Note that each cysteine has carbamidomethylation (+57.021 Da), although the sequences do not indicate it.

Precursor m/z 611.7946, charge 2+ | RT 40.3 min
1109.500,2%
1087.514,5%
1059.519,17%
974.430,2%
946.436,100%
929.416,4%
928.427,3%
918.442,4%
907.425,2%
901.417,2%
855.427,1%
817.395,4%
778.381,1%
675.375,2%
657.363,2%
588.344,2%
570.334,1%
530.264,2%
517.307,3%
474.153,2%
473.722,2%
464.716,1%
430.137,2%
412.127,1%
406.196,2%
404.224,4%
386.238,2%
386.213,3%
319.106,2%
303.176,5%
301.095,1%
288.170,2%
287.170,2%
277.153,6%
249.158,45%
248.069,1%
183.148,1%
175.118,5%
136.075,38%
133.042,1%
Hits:
1. YLECS[Dehydrated]ALTQR - 80%
2. YLE[Dehydrated]CSALTQR - 10%
The site of the modification is ambiguous.
Labelled peaks for the first candidate: {"175.118": "y1", "303.176": "y2", "404.224": "y3", "517.307": "y4", "588.344": "y5", "657.363": "y6", "817.395": "y7", "946.436": "y8", "473.722": "y8(2+)", "1059.519": "y9", "530.264": "y9(2+)", "277.153": "b2", "406.196": "b3", "386.213": "y3-18", "570.334": "y5-18", "928.427": "y8-18", "929.416": "y8-17", "464.716": "y8-18(2+)", "249.158": "a2", "301.095": "internal CS[Dehydrated]A", "430.137": "internal ECS[Dehydrated]A", "133.042": "immonium C(cam)", "136.075": "immonium Y"}

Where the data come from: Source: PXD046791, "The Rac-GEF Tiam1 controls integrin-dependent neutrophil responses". The biological source of the sample is Mus musculus. Conditions of this sample: material: neutrophils; treatment: fMLP; bait GST-Rac1-G15A; extract: GST-Rac1-G15A pull-down, high-pH reversed-phase fractions. Digestion was done with trypsin. Fragmentation: HCD; instrument: Orbitrap Fusion Lumos.